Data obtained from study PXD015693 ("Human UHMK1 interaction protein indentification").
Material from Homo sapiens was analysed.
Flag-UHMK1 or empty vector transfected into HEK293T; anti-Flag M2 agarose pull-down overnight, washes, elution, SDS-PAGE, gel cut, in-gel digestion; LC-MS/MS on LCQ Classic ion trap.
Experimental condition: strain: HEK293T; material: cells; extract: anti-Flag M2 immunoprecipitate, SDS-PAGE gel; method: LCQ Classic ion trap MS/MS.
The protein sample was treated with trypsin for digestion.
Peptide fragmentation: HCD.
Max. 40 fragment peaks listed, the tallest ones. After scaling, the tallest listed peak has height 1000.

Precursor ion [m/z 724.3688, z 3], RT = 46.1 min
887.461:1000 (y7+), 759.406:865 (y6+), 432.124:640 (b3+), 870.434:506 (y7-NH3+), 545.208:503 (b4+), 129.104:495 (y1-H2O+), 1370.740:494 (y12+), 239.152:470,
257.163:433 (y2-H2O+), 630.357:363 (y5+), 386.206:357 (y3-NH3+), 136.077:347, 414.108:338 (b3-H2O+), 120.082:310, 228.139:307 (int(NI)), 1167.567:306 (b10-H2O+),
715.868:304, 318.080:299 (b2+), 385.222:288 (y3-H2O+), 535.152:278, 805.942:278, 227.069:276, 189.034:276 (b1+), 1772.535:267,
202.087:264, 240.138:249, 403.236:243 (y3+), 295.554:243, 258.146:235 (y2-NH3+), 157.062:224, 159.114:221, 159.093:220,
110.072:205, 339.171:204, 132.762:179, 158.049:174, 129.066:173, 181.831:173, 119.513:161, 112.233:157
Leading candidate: (+27.99)-C(+57.02)ENIQKPLSSVQENIQQK
Conf.: 90%
Competing matches: none in contention
PTMs: formylation on the N-terminus and carbamidomethylation on C1
Theoretical neutral mass: 2170.0688 Da
Error: +7.2 ppm
Matched intensity: 60%
Bond coverage: 9 of 17
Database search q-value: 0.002
Organism: Homo sapiens
Observed mass: 2170.085 Da